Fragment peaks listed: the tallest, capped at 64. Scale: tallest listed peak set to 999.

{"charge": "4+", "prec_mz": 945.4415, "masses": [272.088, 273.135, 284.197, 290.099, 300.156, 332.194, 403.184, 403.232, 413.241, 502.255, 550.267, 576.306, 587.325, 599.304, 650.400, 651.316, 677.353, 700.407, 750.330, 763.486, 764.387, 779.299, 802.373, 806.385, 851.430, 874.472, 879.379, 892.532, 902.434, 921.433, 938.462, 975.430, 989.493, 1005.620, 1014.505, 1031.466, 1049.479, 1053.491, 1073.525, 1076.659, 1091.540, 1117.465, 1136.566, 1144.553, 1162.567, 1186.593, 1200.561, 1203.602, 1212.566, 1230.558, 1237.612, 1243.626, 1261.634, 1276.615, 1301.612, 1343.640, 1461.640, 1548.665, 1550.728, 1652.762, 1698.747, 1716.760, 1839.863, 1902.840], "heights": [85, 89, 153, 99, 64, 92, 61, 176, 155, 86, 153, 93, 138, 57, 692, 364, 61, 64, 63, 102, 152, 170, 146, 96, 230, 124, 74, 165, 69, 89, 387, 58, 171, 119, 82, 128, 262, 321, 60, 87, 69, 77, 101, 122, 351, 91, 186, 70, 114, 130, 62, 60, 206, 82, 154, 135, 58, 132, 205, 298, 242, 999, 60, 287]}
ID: GILEYTEDQIVSSDIVNWPASC(+57.02)TFDSSLTM(+15.99)AQGK
Assignment confidence: 99%
Modifications: carbamidomethylation on C22 and oxidation on M30 | Elemental formula: C163H252N40O59S2 | Monoisotopic mass: 3777.7390 Da | Precursor mass error: -0.5 ppm | Share of listed intensity explained: 64% | Bond coverage: 21 of 33 | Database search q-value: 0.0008 | Protein's organism: Streptomyces rimosus | Measured neutral mass: 3777.737 Da
Annotated peaks: 1716.76 (y16); 938.46 (y9); 651.32 (y6); 1162.57 (b10); 1053.49 (y10); 1652.76 (y16-CH4SO); 1902.84 (y17); 1049.48 (b9); 1698.75 (y16-H2O); 851.43 (y8); 1261.63 (b11); 1550.73 (b14); 1200.56 (y11); 403.23 (y4); 989.49 (y10-CH4SO); 413.24 (b4); 1301.61 (y12); 284.20 (b3); 550.27 (y5); 1548.67 (y14); 1031.47 (b9-H2O); 1144.55 (b10-H2O); 1136.57 (y11-CH4SO); 290.10 (internal SSD); 576.31 (b5); 332.19 (y3); 272.09 (internal SSD-H2O); 1237.61 (y12-CH4SO); 403.18 (internal SSDI); 677.35 (b6); 1243.63 (b11-H2O); 1461.64 (y13)

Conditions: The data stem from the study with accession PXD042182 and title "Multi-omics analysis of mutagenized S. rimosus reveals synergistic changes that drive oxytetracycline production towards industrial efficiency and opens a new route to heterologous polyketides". Source organism: Streptomyces rimosus subsp. rimosus. The sample: material: cells. Protein cleavage by trypsin. Instrument of acquisition: Q Exactive HF. Where isotope peaks gave a fragment's charge, it was converted to its singly charged m/z.